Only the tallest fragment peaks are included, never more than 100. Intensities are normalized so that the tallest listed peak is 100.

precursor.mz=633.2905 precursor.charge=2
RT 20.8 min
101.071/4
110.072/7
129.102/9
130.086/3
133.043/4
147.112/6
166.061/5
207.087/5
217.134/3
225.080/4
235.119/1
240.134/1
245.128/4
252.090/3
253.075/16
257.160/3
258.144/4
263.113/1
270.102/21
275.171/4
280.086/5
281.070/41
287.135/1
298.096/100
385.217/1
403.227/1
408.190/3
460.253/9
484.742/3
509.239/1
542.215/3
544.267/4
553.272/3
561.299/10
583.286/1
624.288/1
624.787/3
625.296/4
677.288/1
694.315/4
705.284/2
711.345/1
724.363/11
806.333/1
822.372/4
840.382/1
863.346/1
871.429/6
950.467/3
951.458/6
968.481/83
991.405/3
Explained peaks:
147.112,y1 +K
275.171,y2 +Q
403.227,y3 +Q
460.253,y4 +G
561.299,y5 +T
724.363,y6 +Y
871.429,y7 +F
968.481,y8 +P
484.742,y8++
553.272,y9++ +H
298.096,b2 +C(cam)H
542.215,b4 +PF
705.284,b5 +Y
806.333,b6 +T
863.346,b7 +G
991.405,b8 +Q
129.102,y1-H2O
130.086,y1-NH3
257.160,y2-H2O
258.144,y2-NH3
385.217,y3-H2O
544.267,y5-NH3
950.467,y8-H2O
951.458,y8-NH3
280.086,b2-H2O
133.043,a1
270.102,a2
677.288,a5
624.288,p-H2O++
624.787,p-NH3++
217.134,int(PF-CO)
235.119,int(HP)
245.128,int(PF)
287.135,int(TGQ)
408.190,int(PFY)
509.239,int(PFYT)
694.315,int(PFYTGQ)
101.071,imm Q
110.072,imm H
Proposed sequence: C(cam)HPFYTGQQK 99%
Mods: carbamidomethylation on C1; Molecular formula: C56H80N16O16S; Mass error: +0.4 ppm; Bond coverage: 9 of 9; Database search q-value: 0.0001; Neutral mass: 1264.566 Da; Order not shown by the fragments: none

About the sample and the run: Digestion enzyme: trypsin.